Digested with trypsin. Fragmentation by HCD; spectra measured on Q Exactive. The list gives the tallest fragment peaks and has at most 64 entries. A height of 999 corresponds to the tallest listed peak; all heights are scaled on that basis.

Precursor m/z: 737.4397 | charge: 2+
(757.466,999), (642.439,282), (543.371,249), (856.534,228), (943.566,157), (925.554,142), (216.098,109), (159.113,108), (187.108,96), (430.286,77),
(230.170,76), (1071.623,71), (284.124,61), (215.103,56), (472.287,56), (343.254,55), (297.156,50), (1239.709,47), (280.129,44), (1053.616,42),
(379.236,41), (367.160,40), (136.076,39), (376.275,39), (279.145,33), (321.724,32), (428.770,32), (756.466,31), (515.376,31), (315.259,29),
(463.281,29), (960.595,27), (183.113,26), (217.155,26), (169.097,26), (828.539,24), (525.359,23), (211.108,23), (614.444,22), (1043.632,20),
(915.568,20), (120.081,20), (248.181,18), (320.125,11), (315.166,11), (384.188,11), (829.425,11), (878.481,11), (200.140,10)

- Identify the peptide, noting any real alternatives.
  (tmt)-LSLVDVSQVSVV
Conf.: secure, 99%

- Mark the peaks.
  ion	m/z
VS-CO internal	159.113
VS-H2O internal	169.097
VS internal	187.108
VD internal	215.103
SQ internal	216.098
y2+	217.155
whole tag	230.170
VSQ-H2O internal	297.156
VSQ internal	315.166
a1+	315.259
b1+	343.254
b2+	430.286
a3+	515.376
b3-H2O+	525.359
b3+	543.371
a4+	614.444
b4+	642.439
b5+	757.466
a6+	828.539
b6+	856.534
a7+	915.568
b7-H2O+	925.554
b7+	943.566
a8+	1043.632
b8-H2O+	1053.616
b8+	1071.623
b10-H2O+	1239.709

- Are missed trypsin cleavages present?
  No, none.

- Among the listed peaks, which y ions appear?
  y2.